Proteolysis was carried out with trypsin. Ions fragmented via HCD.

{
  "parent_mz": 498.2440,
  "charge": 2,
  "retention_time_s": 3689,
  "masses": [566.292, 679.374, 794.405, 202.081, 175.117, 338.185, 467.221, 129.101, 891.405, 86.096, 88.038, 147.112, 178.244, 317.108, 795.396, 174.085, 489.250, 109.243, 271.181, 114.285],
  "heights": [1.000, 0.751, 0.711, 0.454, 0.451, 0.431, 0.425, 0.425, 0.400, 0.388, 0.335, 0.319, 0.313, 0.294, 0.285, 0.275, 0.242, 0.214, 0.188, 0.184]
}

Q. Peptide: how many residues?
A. Its length is 8 residues.

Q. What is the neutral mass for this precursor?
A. 994.473 Da, found by subtracting 1.00728 from the m/z and multiplying the difference by 2.

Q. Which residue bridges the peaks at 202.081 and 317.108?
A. The spacing of 115.027 matches aspartate (D), whose residue mass is 115.027.

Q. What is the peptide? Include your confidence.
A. NSDIVEYR
Confidence: very strong

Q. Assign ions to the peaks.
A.
Imm-L/I	86.096
Imm-D	88.038
a2	174.085
y1	175.117
b2	202.081
b3	317.108
y2	338.185
y3	467.221
y4	566.292
y5	679.374
y6	794.405

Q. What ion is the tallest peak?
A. The ion y4 accounts for m/z 566.292: the last 4 residues (VEYR), charge 1+.

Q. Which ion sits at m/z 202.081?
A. Ion b2 is the peak at m/z 202.081: the first 2 residues (NS), charge 1+.